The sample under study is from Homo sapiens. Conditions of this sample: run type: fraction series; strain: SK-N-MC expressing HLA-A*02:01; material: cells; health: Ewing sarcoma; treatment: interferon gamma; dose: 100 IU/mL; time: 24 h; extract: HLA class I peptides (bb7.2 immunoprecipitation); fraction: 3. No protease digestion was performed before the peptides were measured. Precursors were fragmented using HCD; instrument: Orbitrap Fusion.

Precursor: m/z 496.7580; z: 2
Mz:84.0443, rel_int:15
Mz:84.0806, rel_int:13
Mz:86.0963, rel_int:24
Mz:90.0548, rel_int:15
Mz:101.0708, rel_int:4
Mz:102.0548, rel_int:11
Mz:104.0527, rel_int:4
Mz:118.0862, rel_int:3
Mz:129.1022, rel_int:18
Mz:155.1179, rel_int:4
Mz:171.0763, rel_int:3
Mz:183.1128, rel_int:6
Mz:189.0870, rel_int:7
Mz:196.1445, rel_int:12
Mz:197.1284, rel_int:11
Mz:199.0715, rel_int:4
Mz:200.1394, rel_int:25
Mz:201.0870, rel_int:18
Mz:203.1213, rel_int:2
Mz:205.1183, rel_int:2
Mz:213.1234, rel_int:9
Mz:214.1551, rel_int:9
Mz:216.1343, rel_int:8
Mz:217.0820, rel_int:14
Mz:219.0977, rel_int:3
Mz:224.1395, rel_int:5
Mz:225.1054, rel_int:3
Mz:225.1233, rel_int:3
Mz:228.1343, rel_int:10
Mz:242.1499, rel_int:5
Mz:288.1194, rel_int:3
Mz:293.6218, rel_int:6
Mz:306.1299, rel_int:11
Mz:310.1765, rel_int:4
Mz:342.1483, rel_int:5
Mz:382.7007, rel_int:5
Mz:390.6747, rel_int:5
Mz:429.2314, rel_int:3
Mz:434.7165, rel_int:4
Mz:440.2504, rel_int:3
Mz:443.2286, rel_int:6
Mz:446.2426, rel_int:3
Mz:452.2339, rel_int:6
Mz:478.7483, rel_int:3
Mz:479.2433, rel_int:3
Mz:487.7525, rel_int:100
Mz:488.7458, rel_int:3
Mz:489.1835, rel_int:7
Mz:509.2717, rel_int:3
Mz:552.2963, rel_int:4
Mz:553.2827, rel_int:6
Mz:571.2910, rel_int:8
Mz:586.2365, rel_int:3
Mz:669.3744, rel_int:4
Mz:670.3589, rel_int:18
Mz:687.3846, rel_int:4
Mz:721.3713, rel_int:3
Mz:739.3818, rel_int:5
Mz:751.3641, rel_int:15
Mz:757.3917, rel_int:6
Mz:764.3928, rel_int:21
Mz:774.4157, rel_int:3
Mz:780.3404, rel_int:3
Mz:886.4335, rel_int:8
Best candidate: QLSKMVSEA
Chance of being right: 0.99
Elemental formula: C41H73N11O15S; Theoretical neutral mass: 991.5008 Da; Intensity explained: 64%; Cleavages seen: 4 of 8; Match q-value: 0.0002; Protein match: Laminin subunit beta-1 (LAMB1, P07942); Observed mass: 991.501 Da
Fragment annotation:
90.0548: y1
219.0977: y2
306.1299: y3
751.3641: y7
242.1499: b2
687.3846: b6
774.4157: b7
452.2339: b8^2+
201.0870: y2-H2O
288.1194: y3-H2O
224.1395: b2-H2O
225.1233: b2-NH3
440.2504: b4-NH3
571.2910: b5-NH3
669.3744: b6-H2O
670.3589: b6-NH3
757.3917: b7-NH3
886.4335: b8-NH3
443.2286: b8-H2O^2+
101.0708: a1
214.1551: a2
487.7525: parent-H2O^2+
189.0870: int SE-CO
199.0715: int SE-H2O
216.1343: int SK
217.0820: int SE
446.2426: int SKMV
84.0443: Imm-E-H2O
84.0806: Imm-K-NH3
86.0963: Imm-L/I
102.0548: Imm-E
104.0527: Imm-M